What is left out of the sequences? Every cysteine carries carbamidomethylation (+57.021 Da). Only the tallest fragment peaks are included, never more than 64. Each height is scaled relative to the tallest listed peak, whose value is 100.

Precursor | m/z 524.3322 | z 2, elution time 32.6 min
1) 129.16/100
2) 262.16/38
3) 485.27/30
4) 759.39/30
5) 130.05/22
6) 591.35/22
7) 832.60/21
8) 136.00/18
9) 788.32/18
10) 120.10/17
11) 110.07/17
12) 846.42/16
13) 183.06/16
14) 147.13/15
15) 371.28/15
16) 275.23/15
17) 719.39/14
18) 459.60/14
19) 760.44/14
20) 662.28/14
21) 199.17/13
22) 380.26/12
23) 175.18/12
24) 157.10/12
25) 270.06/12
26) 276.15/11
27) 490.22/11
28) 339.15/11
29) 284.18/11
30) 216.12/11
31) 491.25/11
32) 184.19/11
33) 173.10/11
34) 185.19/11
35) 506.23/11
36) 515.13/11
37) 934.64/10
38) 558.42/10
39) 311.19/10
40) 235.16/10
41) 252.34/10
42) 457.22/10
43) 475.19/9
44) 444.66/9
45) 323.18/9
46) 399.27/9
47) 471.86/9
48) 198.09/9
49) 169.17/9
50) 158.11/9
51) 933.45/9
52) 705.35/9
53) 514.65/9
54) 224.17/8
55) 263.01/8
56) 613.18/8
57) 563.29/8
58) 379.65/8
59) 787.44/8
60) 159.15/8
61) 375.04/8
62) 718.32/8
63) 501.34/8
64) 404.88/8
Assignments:
129.16 → y1-H2O
136.00 → immonium Y
147.13 → y1
198.09 → b2-H2O
199.17 → b2-NH3
216.12 → b2
275.23 → y2
311.19 → b3-H2O
371.28 → y3-NH3
485.27 → y4
563.29 → b5
719.39 → y6
832.60 → y7
Match: SKLAYPIKK [very strong]
Molecular formula: C50H86N12O12; Calculated mass: 1046.6488 Da; Neutral mass: 1046.650 Da

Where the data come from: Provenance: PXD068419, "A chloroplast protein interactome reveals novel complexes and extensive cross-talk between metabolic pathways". The sample under study is from Chlamydomonas reinhardtii. Experimental condition: material: cells; genotype: expressing Venus-3xFLAG-tagged chloroplast protein; treatment: anti-FLAG affinity purification; medium: TP medium, air bubbling, 150 umol photons m-2 s-1 light; extract: FLAG pull-down eluate, in-gel tryptic digest. The enzyme used for digestion was trypsin. Spectra from Orbitrap Fusion Lumos. Low-resolution MS/MS; allow 0.5 m/z on fragment masses.